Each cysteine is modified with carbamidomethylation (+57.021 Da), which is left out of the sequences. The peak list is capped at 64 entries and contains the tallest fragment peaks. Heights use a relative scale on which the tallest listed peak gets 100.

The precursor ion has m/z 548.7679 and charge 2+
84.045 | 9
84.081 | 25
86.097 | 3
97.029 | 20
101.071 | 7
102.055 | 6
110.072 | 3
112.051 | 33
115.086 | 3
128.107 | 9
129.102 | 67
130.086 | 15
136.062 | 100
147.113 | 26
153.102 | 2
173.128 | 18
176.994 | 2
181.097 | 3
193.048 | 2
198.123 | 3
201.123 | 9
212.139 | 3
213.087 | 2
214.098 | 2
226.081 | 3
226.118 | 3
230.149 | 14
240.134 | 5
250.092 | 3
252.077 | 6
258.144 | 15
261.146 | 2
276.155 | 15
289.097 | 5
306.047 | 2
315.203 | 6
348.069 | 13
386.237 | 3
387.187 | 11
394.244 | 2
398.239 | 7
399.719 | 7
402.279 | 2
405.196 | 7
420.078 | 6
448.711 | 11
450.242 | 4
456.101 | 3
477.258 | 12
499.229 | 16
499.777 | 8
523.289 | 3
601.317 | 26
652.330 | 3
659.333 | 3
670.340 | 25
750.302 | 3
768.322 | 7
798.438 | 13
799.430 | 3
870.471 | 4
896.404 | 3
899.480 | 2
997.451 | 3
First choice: VTKS(+79.97)PVEEK (prob. 99%)
Modified residues: phosphorylation on S4 | Molecular formula: C44H78N11O19P | Monoisotopic mass: 1095.5213 Da | Cleavage: one end was not made by the enzyme | Order taken from the database: P5-V6
Interpreted peaks:
E-H2O immonium: 84.045
K-NH3 immonium: 84.081
E immonium: 102.055
y1-H2O+: 129.102
y1-NH3+: 130.086
y1+: 147.113
a2+: 173.128
b2+: 201.123
y2-H2O+: 258.144
y2+: 276.155
y3-H2O+: 387.187
b4-H3PO4+: 398.239
y7-H3PO4++: 399.719
y3+: 405.196
y7++: 448.711
y8-H3PO4++: 450.242
y8++: 499.229
parent-H3PO4++: 499.777
y5+: 601.317
y6-H3PO4+: 670.340
y6-H2O+: 750.302
y6+: 768.322
y7-H3PO4+: 798.438
y7+: 896.404
y8-H3PO4+: 899.480
y8+: 997.451

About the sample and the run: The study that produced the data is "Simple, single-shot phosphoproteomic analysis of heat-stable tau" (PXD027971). Organisms in this study: Macaca mulatta and Rattus norvegicus. The sample: material: dorsolateral prefrontal cortex; time: 15.5 years of age; age group: young; extract: heat-stable fraction, TiO2 phosphopeptide enrichment. Protein cleavage by trypsin. Mass spectrometer used: Q Exactive.